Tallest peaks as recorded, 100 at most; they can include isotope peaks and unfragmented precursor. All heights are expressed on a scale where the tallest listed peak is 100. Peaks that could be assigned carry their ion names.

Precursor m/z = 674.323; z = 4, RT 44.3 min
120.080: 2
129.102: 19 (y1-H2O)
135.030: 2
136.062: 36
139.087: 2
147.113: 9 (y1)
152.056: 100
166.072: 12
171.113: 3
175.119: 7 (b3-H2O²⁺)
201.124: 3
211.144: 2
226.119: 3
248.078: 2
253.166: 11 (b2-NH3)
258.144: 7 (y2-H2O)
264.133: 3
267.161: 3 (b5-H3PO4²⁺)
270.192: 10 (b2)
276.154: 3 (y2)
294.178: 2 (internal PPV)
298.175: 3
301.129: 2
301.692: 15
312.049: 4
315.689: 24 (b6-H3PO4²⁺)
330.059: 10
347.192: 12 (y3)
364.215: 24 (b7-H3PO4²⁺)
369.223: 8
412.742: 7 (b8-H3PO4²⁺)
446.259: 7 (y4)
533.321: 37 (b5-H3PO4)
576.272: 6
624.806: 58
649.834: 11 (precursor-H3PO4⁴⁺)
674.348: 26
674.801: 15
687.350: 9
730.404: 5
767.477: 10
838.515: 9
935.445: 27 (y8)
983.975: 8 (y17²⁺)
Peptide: LRPPS[Phospho]PPPVVHYSDHEC[Carbamidomethyl]SIVAEK - 90%
Mods: phosphorylation on S5 and carbamidomethylation on C17; Theoretical neutral mass: 2693.2673 Da; Bonds covered: 7 of 22; Source protein: Ecto-NOX disulfide-thiol exchanger 2 (ENOX2, Q16206); Location: 236-258; Organism: Homo sapiens; Order not fixed by the main ion series: L1-R2, P3-P6, P7-H15, E16-I19

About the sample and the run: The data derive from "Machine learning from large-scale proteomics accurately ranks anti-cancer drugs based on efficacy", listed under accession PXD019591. organism=Homo sapiens. The sample: material: cancer cell line. Protease: trypsin. Data were collected on Q Exactive Plus.